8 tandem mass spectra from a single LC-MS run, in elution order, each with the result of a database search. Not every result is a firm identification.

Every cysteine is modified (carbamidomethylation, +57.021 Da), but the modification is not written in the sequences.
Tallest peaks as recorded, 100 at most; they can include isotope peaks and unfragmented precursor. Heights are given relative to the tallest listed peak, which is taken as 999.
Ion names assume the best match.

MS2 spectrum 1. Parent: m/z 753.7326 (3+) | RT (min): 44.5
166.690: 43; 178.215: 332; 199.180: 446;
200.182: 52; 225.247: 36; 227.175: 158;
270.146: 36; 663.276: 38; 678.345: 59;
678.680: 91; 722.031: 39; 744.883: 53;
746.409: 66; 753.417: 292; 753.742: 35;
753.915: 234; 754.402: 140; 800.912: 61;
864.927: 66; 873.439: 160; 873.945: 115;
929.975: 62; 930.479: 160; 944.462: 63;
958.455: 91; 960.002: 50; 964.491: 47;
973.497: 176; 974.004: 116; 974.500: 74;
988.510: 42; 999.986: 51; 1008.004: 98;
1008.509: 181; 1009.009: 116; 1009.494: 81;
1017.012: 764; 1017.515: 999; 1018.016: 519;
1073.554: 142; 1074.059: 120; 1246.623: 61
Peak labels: y17(2+) M+1 at 1017.515; y17(2+) at 1017.012; y17(2+) M+2 at 1018.016; a2 at 199.180; y17-NH3(2+) at 1008.509; y16(2+) at 973.497; y14(2+) at 873.439; b2 at 227.175; y18(2+) at 1073.554; y18(2+) M+1 at 1074.059; y17-NH3(2+) M+1 at 1009.009; y16(2+) M+1 at 974.004; y14(2+) M+1 at 873.945; y17-H2O(2+) at 1008.004; y17(3+) M+1 at 678.680; y16(2+) M+2 at 974.500; y14-NH3(2+) at 864.927; y7 at 746.409; y15(2+) at 929.975; y11 at 1246.623; y17(3+) at 678.345; y12(2+) at 744.883; a2 M+1 at 200.182; y16-H2O(2+) at 964.491
Candidate peptides:
* IISSIEQK(+114.04)EENKGGEDKLK - 0.70
* IISSIEQKEENK(+114.04)GGEDKLK - 0.15
* another sequence or form - 0.15
These differ only in where the modification sits.
Source protein: 14-3-3 protein epsilon (YWHAE, P62258)
Measured neutral mass: 2258.176 Da

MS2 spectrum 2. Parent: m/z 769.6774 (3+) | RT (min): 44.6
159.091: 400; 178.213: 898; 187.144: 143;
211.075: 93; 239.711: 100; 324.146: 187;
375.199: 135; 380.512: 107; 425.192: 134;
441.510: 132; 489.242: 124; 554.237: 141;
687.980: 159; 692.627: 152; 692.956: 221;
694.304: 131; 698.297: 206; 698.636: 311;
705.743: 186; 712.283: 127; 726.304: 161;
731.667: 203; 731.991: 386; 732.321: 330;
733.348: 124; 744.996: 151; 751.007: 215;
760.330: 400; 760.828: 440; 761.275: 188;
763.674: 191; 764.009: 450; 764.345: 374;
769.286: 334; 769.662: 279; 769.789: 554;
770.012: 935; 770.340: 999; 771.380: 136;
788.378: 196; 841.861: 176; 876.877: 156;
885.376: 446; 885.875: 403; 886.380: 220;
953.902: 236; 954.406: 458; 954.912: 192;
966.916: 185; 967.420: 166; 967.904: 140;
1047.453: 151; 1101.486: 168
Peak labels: y15(2+) M+1 at 954.406; precursor-NH3(3+) at 764.009; y14(2+) at 885.376; y12(2+) M+1 at 760.828; y14(2+) M+1 at 885.875; y12(2+) at 760.330; imm W at 159.091; precursor-NH3(3+) M+1 at 764.345; y16(3+) M+1 at 698.636; y15(2+) at 953.902; y14(2+) M+2 at 886.380; y16(3+) at 698.297; b6 at 788.378; y15(2+) M+2 at 954.912; precursor-H2O(3+) at 763.674; b16(2+) at 966.916; y13(2+) at 841.861; b16(2+) M+1 at 967.420; a2 at 187.144; y2 at 375.199; int. TWH at 425.192; y5 at 733.348
Candidate peptides:
* LTWHSYPSEDDDKKDDK(+114.04)N - 0.90
Elemental formula: C98H143N27O38
Source protein: Chromobox protein homolog 1 (CBX1, P83916)
Measured neutral mass: 2306.010 Da

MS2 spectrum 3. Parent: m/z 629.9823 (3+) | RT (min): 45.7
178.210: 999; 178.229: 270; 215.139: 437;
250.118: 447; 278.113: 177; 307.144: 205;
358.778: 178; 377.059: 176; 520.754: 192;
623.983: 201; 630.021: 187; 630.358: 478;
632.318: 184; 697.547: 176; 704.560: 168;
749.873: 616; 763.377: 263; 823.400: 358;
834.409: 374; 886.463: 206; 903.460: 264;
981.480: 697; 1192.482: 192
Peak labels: b12(2+) at 749.873; a2 at 215.139; y13(2+) at 823.400; y8 at 903.460; precursor-H2O(3+) at 623.983; y5 at 632.318
Candidate peptides:
* ELFSEK(+114.04)HASLQNSQR - 0.90
Elemental formula: C79H126N26O28
Source protein: Gem-associated protein 5 (GEMIN5, Q8TEQ6)
Measured neutral mass: 1886.925 Da

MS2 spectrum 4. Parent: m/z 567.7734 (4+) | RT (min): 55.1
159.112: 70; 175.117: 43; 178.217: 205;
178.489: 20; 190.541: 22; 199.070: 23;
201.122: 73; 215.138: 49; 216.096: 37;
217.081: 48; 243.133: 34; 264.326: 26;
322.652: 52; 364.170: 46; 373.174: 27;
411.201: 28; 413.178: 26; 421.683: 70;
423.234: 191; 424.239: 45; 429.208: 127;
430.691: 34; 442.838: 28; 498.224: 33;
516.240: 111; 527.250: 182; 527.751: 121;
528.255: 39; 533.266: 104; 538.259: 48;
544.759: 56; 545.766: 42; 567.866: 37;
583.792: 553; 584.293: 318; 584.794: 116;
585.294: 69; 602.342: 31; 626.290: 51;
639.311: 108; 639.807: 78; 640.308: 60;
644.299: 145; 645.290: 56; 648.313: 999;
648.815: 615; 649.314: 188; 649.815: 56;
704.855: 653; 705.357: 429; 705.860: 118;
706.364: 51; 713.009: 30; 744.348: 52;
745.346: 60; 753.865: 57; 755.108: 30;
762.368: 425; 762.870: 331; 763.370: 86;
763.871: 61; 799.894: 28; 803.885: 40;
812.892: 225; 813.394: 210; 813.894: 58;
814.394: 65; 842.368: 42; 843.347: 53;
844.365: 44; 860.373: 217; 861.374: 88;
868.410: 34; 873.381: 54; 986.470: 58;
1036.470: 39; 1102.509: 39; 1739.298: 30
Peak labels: y10(2+) at 648.313; y11(2+) at 704.855; y10(2+) M+1 at 648.815; y9(2+) at 583.792; y11(2+) M+1 at 705.357; y12(2+) at 762.368; y12(2+) M+1 at 762.870; y9(2+) M+1 at 584.293; y13(2+) at 812.892; b7 at 860.373; y13(2+) M+1 at 813.394; y3 at 423.234; y10(2+) M+2 at 649.314; y8(2+) at 527.250; b5 at 644.299; b3 at 429.208; y8(2+) M+1 at 527.751; y11(2+) M+2 at 705.860; y9(2+) M+2 at 584.794; b4 at 516.240; y10-H2O(2+) at 639.311; b7 M+1 at 861.374; y12(2+) M+2 at 763.370; y10-H2O(2+) M+1 at 639.807; b7-H2O(2+) at 421.683; y9(2+) M+3 at 585.294; y13(2+) M+3 at 814.394; y12(2+) M+3 at 763.871; b6 at 745.346; y10-H2O(2+) M+2 at 640.308; y13(2+) M+2 at 813.894; y10(2+) M+3 at 649.815; b7-NH3 at 843.347; b5(2+) at 322.652; b5-H2O at 626.290; y11(2+) M+3 at 706.364; int. IT at 215.138; int. ES at 217.081; y4 at 538.259; b6-H2O(2+) at 364.170; y3 M+1 at 424.239; y1 at 175.117; b7-H2O at 842.368; y13-H2O(2+) at 803.885; y8-NH3 at 1036.470; y8(2+) M+2 at 528.255; int. SQ at 216.096; y14-NH3(2+) at 868.410; int. IE at 243.133; b7(2+) at 430.691; b4-H2O at 498.224; b3-H2O at 411.201; b6(2+) at 373.174; int. ES-H2O at 199.070
Candidate peptides:
* K(+114.04)GESQTDIEITREEDFTR - 0.99
Elemental formula: C93H150N28O38
Source protein: T-complex protein 1 subunit gamma (CCT3, P49368)
Measured neutral mass: 2267.064 Da

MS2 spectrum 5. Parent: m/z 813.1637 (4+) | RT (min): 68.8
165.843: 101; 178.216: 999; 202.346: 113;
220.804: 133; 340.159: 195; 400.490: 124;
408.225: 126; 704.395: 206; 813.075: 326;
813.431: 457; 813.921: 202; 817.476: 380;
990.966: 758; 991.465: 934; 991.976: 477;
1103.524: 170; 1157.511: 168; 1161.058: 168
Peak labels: b17(2+) M+1 at 991.465; b17(2+) at 990.966; b17(2+) M+2 at 991.976; y6 at 817.476; y5 at 704.395; int. PQN at 340.159; b19(2+) at 1103.524
Candidate peptides:
* AVQELHLSCGYTHQDLQPQNILIDSK(+114.04)K - 0.45
* AVQELHLSCGYTHQDLQPQNILIDSKK(+114.04) - 0.10
* another sequence or form - 0.45
These differ only in where the modification sits.
Measured neutral mass: 3248.626 Da

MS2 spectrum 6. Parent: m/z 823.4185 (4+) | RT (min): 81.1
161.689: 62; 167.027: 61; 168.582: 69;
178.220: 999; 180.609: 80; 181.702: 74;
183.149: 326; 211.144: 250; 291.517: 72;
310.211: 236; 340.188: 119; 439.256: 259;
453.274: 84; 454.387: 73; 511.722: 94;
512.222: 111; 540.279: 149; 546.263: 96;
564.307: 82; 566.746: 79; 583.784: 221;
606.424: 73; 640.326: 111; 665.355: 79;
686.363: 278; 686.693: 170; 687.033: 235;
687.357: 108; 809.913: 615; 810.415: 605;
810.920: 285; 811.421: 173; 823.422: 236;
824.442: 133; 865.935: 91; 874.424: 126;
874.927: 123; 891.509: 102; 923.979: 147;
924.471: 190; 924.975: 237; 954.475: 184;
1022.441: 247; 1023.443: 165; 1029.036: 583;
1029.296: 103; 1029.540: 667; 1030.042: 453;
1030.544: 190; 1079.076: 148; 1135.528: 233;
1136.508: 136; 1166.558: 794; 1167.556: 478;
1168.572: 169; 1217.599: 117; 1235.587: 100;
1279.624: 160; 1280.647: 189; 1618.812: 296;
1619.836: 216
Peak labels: y9 at 1166.558; y17(2+) M+1 at 1029.540; y13(2+) at 809.913; y13(2+) M+1 at 810.415; y17(2+) at 1029.036; y9 M+1 at 1167.556; y17(2+) M+2 at 1030.042; int. PI-CO at 183.149; y13 at 1618.812; y13(2+) M+2 at 810.920; y17(3+) at 686.363; int. PIVE at 439.256; int. PI at 211.144; b9 at 1022.441; precursor(4+) at 823.422; int. IVP at 310.211; y17(3+) M+2 at 687.033; b10 at 1135.528; y9(2+) at 583.784; y17(2+) M+3 at 1030.544; y7 at 954.475; y13(2+) M+3 at 811.421; y17(3+) M+1 at 686.693; b9 M+1 at 1023.443; y10 at 1279.624; y13(3+) at 540.279; y15(2+) at 923.979; y14(2+) at 874.424; y14(2+) M+1 at 874.927; int. PEI at 340.188; y10(2+) at 640.326; y14-NH3(2+) at 865.935; int. PEIL at 453.274; int. PIVEPE at 665.355
Candidate peptides:
* YASICQQNGIVPIVEPEILPDGDHDLK(+114.04)R - 0.90
Elemental formula: C143H228N40O47S
Measured neutral mass: 3289.645 Da

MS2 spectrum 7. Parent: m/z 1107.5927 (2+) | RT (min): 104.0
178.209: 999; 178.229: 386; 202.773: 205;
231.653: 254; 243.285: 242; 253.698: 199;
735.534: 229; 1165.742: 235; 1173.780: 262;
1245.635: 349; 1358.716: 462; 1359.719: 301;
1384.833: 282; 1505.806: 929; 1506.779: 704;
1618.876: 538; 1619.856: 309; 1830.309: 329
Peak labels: y12 at 1505.806; y13 at 1618.876; y11 at 1358.716; y10 at 1245.635; y11 M+1 at 1359.719
Candidate peptides:
* ENAPAIIFIDEIDAIATK(+114.04)R - 0.60
* another sequence or form - 0.40
Measured neutral mass: 2213.171 Da

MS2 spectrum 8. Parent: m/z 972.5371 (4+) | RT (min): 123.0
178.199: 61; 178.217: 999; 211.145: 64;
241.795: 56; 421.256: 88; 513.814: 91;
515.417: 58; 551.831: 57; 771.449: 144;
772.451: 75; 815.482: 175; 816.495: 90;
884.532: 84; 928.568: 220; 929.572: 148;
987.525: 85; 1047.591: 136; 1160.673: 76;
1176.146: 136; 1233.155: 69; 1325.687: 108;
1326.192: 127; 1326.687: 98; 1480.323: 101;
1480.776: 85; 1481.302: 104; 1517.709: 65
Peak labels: b9 at 928.568; b8 at 815.482; b9 M+1 at 929.572; y6 at 771.449; y8 at 1047.591; y21(2+) M+1 at 1326.192; y21(2+) at 1325.687; y21(2+) M+2 at 1326.687; b4 at 421.256; y7 at 884.532; y9 at 1160.673; y6 M+1 at 772.451
Candidate peptides:
* VHALPPSLIPLVWDFGQLSDVAEK(+114.04)LYIQQIVQR - 0.90
Elemental formula: C181H284N46O49
Source protein: E3 ubiquitin-protein ligase RNF213 (RNF213, Q63HN8)
Measured neutral mass: 3886.119 Da

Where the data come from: Taxonomy: Homo sapiens. The digest was prepared with trypsin. MS/MS on Orbitrap Fusion Lumos, fragmentation by HCD.